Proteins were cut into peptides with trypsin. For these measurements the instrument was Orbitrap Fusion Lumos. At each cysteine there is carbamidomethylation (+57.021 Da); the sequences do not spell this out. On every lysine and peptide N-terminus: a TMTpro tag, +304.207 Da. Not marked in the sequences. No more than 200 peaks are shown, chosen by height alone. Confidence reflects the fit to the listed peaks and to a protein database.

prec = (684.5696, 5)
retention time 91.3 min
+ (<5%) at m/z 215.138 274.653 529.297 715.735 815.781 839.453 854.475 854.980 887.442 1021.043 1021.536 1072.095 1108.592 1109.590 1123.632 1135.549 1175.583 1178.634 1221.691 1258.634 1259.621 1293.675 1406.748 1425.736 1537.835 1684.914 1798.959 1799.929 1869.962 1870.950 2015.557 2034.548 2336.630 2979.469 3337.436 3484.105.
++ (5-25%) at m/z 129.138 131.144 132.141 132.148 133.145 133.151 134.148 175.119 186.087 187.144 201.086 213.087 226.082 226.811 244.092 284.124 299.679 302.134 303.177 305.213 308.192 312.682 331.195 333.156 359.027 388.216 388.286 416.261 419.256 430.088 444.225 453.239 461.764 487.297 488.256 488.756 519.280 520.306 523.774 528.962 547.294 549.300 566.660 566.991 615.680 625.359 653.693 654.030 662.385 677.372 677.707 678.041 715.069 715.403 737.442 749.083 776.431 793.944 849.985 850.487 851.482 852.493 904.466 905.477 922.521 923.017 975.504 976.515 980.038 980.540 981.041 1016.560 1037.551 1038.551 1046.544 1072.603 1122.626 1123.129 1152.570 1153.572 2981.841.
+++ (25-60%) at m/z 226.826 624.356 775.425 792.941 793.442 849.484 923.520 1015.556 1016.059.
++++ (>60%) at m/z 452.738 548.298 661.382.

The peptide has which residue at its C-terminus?
Arginine, written R.

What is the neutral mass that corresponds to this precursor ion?
3417.812 Da; that is (m/z − 1.00728) times 5.

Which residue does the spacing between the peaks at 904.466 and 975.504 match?
Gap 71.038: alanine (A), residue mass 71.037.

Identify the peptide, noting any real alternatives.
#1 NELNEAAETLANFLKDDANIHAIQR [99%]

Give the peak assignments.
175.119 y1 +R; 303.177 y2 +Q; 416.261 y3 +I; 487.297 y4 +A; 624.356 y5 +H; 312.682 y5(2+); 737.442 y6 +I; 851.482 y7 +N; 922.521 y8 +A; 461.764 y8(2+); 1037.551 y9 +D; 519.280 y9(2+); 1152.570 y10 +D; 792.941 y11(2+) +K; 528.962 y11(3+); 849.484 y12(2+) +L; 566.660 y12(3+); 615.680 y13(3+) +F; 980.038 y14(2+) +N; 653.693 y14(3+); 1015.556 y15(2+) +A; 677.372 y15(3+); 1072.095 y16(2+) +L; 715.069 y16(3+); 1122.626 y17(2+) +T; 419.256 b1 +N; 548.298 b2 +E; 661.382 b3 +L; 775.425 b4 +N; 904.466 b5 +E; 975.504 b6 +A; 1046.544 b7 +A; 1175.583 b8 +E; 1135.549 y10-NH3; 1178.634 y18-NH3(2+); 887.442 b5-NH3; 520.306 a2; 186.087 internal-AN; 187.144 internal-TL-CO; 201.086 internal-EA; 215.138 internal-TL; 226.082 internal-NE-H2O; 244.092 internal-NE; 284.124 internal-AET-H2O; 302.134 internal-AET; 333.156 internal-ANF; 305.213 cleaved tag; 129.138 reporter; 131.144 reporter; 132.141 reporter; 132.148 reporter; 133.145 reporter; 133.151 reporter; 134.148 reporter; 529.297 y11(3+) iso1; 549.300 b2 iso1; 566.991 y12(3+) iso1; 625.359 y5 iso1; 654.030 y14(3+) iso1; 662.385 b3 iso1; 677.707 y15(3+) iso1; 678.041 y15(3+) iso2; 715.403 y16(3+) iso1; 715.735 y16(3+) iso2; 776.431 b4 iso1; 793.442 y11(2+) iso1; 793.944 y11(2+) iso2; 849.985 y12(2+) iso1; 850.487 y12(2+) iso2; 852.493 y7 iso1; 905.477 b5 iso1; 976.515 b6 iso1; 980.540 y14(2+) iso1; 981.041 y14(2+) iso2; 1016.059 y15(2+) iso1; 1016.560 y15(2+) iso2; 1038.551 y9 iso1; 1072.603 y16(2+) iso1; 1123.129 y17(2+) iso1; 1123.632 y17(2+) iso2; 1153.572 y10 iso1